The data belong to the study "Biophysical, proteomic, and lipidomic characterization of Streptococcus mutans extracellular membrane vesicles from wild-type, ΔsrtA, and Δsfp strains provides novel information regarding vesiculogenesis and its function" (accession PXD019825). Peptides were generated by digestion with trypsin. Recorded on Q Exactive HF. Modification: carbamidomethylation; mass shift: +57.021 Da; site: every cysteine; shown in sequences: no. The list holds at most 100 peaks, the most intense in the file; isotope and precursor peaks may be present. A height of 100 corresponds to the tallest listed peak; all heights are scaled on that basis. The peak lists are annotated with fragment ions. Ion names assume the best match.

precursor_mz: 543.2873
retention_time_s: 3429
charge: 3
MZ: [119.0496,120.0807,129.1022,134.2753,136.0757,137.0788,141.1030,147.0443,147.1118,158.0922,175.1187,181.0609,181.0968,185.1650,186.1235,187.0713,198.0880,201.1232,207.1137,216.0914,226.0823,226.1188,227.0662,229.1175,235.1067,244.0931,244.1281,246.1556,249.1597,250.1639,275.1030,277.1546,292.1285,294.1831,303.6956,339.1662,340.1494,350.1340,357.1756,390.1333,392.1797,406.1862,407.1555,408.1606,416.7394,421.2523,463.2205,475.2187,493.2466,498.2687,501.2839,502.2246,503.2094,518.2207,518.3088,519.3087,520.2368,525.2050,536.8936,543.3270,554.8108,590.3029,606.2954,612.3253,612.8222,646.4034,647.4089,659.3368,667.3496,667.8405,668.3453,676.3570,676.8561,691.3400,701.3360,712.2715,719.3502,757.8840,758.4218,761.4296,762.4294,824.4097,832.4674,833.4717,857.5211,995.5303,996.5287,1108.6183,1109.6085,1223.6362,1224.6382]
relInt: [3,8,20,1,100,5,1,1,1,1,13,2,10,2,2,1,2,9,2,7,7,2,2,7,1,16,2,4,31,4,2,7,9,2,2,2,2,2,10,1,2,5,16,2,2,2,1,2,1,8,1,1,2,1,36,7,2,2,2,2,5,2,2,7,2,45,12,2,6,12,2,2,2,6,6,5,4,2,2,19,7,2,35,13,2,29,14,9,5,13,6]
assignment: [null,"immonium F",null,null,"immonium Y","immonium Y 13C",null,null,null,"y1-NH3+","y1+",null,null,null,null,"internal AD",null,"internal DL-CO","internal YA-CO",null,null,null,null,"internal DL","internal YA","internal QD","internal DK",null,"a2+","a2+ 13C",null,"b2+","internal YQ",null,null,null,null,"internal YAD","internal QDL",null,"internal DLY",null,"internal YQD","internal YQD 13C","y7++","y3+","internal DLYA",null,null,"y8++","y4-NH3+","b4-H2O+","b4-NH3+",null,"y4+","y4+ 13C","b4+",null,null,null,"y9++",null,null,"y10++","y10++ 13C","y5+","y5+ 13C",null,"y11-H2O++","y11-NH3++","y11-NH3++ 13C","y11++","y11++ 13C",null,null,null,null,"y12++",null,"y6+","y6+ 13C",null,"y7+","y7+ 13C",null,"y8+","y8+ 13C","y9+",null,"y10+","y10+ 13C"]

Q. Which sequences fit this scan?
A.
1. IYQDLYADKPFVR [very strong, 99%]

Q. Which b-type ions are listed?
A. b2 and b4.